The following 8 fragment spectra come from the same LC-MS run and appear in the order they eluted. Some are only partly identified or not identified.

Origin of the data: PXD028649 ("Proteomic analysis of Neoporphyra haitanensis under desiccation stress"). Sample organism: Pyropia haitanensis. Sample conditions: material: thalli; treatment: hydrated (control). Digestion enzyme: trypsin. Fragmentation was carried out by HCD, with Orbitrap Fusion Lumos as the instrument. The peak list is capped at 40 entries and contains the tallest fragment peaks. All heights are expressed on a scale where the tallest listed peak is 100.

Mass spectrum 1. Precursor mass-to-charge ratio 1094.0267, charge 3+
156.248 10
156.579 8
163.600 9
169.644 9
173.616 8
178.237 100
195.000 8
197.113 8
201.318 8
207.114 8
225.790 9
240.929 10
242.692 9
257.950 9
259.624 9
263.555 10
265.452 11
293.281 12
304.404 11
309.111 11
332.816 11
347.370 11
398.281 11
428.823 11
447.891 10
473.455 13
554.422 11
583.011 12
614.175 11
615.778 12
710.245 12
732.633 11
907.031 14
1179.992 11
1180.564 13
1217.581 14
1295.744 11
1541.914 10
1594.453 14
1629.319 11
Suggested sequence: no reliable match

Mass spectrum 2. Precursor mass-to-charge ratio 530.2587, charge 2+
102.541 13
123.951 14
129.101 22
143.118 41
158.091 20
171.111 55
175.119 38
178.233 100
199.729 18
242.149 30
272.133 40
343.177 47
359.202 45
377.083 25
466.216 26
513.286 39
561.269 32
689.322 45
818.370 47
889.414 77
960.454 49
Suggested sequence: unknown

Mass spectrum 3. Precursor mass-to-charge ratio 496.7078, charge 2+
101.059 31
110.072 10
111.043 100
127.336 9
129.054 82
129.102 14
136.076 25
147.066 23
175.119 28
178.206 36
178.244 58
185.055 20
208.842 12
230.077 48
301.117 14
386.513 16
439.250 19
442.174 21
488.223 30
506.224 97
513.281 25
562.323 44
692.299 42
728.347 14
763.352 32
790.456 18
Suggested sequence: DNAWSEDR (prob. 80%)
Ion assignments: 506.224 (y4), 230.077 (b2), 692.299 (y5), 763.352 (y6), 175.119 (y1), 301.117 (b3)

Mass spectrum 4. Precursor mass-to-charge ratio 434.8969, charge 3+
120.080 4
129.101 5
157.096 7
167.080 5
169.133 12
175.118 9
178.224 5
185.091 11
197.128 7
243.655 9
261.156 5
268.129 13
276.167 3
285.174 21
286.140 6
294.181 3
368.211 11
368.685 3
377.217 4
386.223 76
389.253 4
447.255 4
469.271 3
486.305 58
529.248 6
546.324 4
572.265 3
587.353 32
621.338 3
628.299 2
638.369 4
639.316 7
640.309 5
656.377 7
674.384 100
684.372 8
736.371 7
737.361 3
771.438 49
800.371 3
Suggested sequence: DGKPMVEVSVNK (prob. 65%)
Ion assignments: 529.248 (b5), 129.101 (y1-H2O), 261.156 (y2), 447.255 (y4), 546.324 (y5)

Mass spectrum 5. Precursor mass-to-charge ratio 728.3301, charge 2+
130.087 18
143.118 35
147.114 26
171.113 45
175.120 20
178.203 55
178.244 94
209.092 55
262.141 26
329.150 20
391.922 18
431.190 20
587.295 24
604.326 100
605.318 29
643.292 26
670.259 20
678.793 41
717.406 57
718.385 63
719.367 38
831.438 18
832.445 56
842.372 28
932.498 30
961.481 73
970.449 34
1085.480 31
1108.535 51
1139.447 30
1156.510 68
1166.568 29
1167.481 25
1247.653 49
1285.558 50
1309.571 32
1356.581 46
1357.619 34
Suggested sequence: unknown

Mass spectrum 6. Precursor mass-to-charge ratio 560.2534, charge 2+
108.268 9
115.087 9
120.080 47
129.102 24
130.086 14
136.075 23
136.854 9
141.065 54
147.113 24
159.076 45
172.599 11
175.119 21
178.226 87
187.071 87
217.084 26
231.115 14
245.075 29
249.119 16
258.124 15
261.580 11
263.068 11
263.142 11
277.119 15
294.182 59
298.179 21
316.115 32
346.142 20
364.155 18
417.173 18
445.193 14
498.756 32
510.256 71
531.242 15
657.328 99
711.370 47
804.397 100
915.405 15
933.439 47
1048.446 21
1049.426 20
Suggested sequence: unidentified

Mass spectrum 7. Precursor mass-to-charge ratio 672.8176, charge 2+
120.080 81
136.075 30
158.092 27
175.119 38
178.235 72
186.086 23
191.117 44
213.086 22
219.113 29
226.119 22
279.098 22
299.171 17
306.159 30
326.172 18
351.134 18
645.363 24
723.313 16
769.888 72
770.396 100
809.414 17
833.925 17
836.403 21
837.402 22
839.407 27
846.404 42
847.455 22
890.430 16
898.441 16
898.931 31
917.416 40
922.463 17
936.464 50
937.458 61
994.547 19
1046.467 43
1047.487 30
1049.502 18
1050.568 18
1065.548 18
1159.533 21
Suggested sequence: NALEAYVYDMR (prob. 80%)
Ion assignments: 1046.467 (y8), 917.416 (y7), 175.119 (y1), 136.075 (immonium Y), 306.159 (y2), 158.092 (a2), 186.086 (b2), 1159.533 (y9), 299.171 (b3)

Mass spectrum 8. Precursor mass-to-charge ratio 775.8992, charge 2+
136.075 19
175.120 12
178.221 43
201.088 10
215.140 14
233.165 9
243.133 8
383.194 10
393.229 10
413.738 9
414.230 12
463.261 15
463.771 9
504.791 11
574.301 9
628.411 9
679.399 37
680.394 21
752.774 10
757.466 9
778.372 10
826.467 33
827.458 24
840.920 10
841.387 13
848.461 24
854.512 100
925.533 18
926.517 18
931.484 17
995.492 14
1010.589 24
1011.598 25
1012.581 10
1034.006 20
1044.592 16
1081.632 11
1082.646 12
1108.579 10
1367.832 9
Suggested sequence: EIAELM[Oxidation]LNEVFAR (prob. 85%)
Ion assignments: 848.461 (y7), 995.492 (y8), 215.140 (a2), 175.120 (y1), 393.229 (y3), 1108.579 (y9), 243.133 (b2)